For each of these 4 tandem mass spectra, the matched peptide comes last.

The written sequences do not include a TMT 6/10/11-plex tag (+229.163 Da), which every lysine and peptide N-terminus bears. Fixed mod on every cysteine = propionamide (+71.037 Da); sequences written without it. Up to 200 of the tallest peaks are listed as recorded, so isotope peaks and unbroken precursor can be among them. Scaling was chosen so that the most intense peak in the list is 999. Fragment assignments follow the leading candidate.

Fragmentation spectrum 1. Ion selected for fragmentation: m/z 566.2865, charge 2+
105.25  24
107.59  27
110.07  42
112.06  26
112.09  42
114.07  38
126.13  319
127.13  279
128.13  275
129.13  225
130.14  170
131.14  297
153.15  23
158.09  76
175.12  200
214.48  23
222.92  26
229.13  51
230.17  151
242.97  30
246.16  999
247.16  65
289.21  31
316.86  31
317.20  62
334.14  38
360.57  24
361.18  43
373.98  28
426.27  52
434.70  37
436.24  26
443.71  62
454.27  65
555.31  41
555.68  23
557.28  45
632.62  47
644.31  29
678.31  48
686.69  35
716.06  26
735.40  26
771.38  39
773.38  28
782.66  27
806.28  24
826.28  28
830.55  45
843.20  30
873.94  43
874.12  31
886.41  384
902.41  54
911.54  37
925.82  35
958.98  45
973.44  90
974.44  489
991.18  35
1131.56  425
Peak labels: y1 (175.12); y2 (246.16); y3 (361.18); y6 (678.31); b1 (317.20); b2 (454.27); b3 (555.31); b5 (771.38); b6 (886.41); b6^2 (443.71); y1-17 (158.09); y2-17 (229.13); a1 (289.21); a2 (426.27); p-18^2 (557.28); p (1131.56); imm H (110.07); imm R-17 (112.09); tag ion (230.17); reporter ion (126.13); reporter ion (127.13); reporter ion (128.13); reporter ion (129.13); reporter ion (130.14); reporter ion (131.14); y2 13C (247.16)
Suggested sequence: SHTSEDAR
ID confidence: high
Chemical formula: C42[13C]4H75N14[15N]O18
Bond coverage: 6 of 7
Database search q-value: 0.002
Stretches of unproven order: S4-E5

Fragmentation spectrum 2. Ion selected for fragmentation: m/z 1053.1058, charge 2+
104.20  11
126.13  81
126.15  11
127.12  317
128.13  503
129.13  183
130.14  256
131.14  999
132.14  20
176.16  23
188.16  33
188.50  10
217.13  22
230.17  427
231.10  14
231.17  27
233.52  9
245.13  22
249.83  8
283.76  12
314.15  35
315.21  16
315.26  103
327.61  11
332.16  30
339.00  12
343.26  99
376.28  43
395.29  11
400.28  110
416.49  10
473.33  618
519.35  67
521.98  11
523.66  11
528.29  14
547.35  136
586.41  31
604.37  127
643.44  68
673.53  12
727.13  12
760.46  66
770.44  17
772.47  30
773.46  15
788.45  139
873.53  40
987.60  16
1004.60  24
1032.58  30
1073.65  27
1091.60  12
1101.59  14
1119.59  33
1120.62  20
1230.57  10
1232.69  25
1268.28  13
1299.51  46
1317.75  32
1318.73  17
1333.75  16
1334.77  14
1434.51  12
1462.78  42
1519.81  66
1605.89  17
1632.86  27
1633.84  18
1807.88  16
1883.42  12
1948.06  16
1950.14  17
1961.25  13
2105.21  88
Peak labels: y1 (376.28); y2 (473.33); y3 (586.41); y4 (643.44); y6 (873.53); y8 (1073.65); b1 (343.26); b2 (400.28); b3 (547.35); b4 (604.37); b6 (788.45); b8 (1032.58); b10 (1232.69); b11 (1333.75); b12 (1462.78); b13 (1519.81); b6-18 (770.44); b9-18 (1101.59); a1 (315.26); a3 (519.35); a6 (760.46); p (2105.21); internal PF-28 (217.13); internal TE (231.10); internal PF (245.13); internal SPF-18 (314.15); internal SPF (332.16); tag ion (230.17); reporter ion (126.13); reporter ion (127.12); reporter ion (128.13); reporter ion (129.13); reporter ion (130.14); reporter ion (131.14); reporter ion 13C (132.14); tag ion 13C (231.17)
Suggested sequence: IGFGPSPFSLTEGLPK
ID confidence: very high
Chemical formula: C94[13C]8H159N19[15N]2O26
Bond coverage: 12 of 15
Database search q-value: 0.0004
Stretches of unproven order: P5-S6, P7-F8, S9-L10

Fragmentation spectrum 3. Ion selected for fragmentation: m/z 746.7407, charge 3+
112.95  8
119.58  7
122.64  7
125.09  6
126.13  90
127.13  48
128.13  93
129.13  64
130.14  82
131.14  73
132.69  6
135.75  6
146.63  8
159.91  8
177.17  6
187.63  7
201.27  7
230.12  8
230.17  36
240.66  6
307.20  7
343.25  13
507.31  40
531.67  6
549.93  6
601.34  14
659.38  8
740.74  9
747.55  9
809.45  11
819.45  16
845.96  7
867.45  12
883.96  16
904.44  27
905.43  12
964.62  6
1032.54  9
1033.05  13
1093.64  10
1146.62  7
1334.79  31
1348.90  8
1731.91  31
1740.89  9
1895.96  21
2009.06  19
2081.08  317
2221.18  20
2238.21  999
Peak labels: y2 (507.31); y5 (1093.64); y7 (1334.79); y10^2 (819.45); y11^2 (883.96); y12 (1895.96); b1 (343.25); b3 (601.34); b6 (904.44); b11 (1731.91); y7-17^2 (659.38); p-18^3 (740.74); p (2238.21); tag ion (230.17); reporter ion (126.13); reporter ion (127.13); reporter ion (128.13); reporter ion (129.13); reporter ion (130.14); reporter ion (131.14)
Suggested sequence: IEEGMDQINKDMK
ID confidence: high
Chemical formula: C87[13C]12H167N20[15N]3O30S2
Bond coverage: 6 of 12
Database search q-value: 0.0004
Stretches of unproven order: G4-D6, Q7-I8, N9-D11, M12-K13

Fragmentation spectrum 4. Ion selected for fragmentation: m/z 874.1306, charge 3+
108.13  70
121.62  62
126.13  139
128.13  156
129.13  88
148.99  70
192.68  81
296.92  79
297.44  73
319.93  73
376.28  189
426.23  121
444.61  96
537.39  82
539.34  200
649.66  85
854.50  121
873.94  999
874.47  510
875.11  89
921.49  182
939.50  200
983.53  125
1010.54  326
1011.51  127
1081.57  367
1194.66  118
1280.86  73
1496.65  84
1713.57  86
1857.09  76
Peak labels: y1 (376.28); y2 (539.34); y5 (854.50); y6 (983.53); b7 (939.50); b8 (1010.54); b9 (1081.57); b10 (1194.66); b7-18 (921.49); reporter ion (126.13); reporter ion (128.13); reporter ion (129.13)
Suggested sequence: SLSTYSAAALQSDLEDSLYK
ID confidence: high
Chemical formula: C110[13C]8H188N24[15N]2O40
Bond coverage: 8 of 19
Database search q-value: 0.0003
Stretches of unproven order: S1-A7, Q11-L14, D16-L18

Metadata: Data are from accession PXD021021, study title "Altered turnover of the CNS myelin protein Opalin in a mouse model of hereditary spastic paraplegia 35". organism=Mus musculus. The protein sample was treated with trypsin for digestion. Instrument used: LTQ Orbitrap Velos. Multiply charged fragments may be listed at their singly charged m/z, since the data were charge-deconvoluted.